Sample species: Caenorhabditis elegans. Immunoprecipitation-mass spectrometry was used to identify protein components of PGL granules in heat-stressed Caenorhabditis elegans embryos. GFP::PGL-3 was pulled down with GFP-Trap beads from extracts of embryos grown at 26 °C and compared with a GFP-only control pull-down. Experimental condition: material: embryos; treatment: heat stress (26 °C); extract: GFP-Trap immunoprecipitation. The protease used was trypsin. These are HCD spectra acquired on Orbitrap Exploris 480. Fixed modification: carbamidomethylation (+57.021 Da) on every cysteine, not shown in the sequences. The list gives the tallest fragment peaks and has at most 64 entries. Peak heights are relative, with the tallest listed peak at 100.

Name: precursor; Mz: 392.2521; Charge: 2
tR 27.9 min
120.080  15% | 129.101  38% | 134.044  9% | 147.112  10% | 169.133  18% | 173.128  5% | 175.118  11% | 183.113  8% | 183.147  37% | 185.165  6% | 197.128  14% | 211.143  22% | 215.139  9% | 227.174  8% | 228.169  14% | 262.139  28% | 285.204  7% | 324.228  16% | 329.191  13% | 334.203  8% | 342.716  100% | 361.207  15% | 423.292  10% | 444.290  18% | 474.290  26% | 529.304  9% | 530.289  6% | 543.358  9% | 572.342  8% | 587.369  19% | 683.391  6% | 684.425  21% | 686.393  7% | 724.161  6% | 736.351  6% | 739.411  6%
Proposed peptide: VPIIVKD, 99%
Modified residues: none
Formula: C37H66N8O10
Precursor error: -0.7 ppm
Matched intensity: 65%
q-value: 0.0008
Organism: Caenorhabditis elegans
Measured neutral mass: 782.490 Da
Peak identities:
120.080  15% unassigned | 129.101  38% unassigned | 134.044  9% y1 | 147.112  10% unassigned | 169.133  18% a2 | 173.128  5% unassigned | 175.118  11% unassigned | 183.113  8% unassigned | 183.147  37% int PI-CO | 185.165  6% unassigned | 197.128  14% b2 | 211.143  22% int PI | 215.139  9% unassigned | 227.174  8% int II | 228.169  14% int VK | 262.139  28% y2 | 285.204  7% unassigned | 324.228  16% int PII | 329.191  13% unassigned | 334.203  8% y6-NH3^2+ | 342.716  100% y6^2+ | 361.207  15% y3 | 423.292  10% b4 | 444.290  18% unassigned | 474.290  26% y4 | 529.304  9% unassigned | 530.289  6% unassigned | 543.358  9% unassigned | 572.342  8% unassigned | 587.369  19% y5 | 683.391  6% unassigned | 684.425  21% y6 | 686.393  7% unassigned | 724.161  6% unassigned | 736.351  6% unassigned | 739.411  6% unassigned